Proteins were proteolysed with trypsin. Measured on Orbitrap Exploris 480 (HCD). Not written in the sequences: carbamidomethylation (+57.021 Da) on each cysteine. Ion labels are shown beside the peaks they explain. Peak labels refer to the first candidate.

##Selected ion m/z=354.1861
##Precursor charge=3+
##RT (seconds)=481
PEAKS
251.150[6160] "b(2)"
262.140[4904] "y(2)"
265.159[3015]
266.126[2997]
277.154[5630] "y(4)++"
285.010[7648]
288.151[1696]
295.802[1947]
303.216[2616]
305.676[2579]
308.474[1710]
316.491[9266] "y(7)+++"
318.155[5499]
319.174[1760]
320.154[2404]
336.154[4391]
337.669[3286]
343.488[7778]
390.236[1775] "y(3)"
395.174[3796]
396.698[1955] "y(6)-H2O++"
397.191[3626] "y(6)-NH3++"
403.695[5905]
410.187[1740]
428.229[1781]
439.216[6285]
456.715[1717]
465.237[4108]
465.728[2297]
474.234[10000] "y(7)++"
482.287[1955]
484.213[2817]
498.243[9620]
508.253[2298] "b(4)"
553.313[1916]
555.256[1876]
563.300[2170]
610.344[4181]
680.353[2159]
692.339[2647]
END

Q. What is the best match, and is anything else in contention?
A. LHQEYKDK - 99%